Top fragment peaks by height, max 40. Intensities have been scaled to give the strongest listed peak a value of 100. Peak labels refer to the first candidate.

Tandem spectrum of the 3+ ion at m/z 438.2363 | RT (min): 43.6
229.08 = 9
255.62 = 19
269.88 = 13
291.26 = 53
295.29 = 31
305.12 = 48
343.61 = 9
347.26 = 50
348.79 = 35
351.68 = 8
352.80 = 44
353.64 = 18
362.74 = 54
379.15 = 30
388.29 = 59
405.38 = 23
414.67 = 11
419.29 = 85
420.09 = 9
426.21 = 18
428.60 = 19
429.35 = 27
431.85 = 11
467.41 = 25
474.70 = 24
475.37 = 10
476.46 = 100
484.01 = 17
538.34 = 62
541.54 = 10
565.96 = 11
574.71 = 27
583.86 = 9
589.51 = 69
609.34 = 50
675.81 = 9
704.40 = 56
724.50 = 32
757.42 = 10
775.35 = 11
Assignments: b5^2 269.88, y5^2 295.29, b6^2 305.12, y3 347.26, y6^2 352.80, b7^2 362.74, y7^2 388.29, b8^2 419.29, b4 467.41, y4 476.46, b9^2 484.01, b5 538.34, b11^2 583.86, y5 589.51, b6 609.34, y6 704.40, b7 724.50, y7 775.35
Hits:
1) VHMVAADLETVK | secure, 99%
PTMs: none | Chemical formula: C57H97N15O18S | Monoisotopic mass: 1311.6857 Da | Mass error: +1.1 ppm | Intensity explained: 67% | Cleavages seen: 7 of 11 | Precursor neutral mass: 1311.687 Da

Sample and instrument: Sampled organism(s): Oncorhynchus mykiss. The study measures proteome changes in rainbow trout eggs across the oocyte-to-zygote transition using label-free quantification. Eggs from six females were sampled unfertilized and at 50 min, 200 min and 15 h after fertilization. Recorded for this sample: material: egg; extract: 1% SDS lysate, in-gel trypsin digest. The sample was digested using trypsin. Recorded with CID fragmentation (instrument: LTQ Orbitrap Elite). The fragment scans are low resolution (about ±0.5 m/z).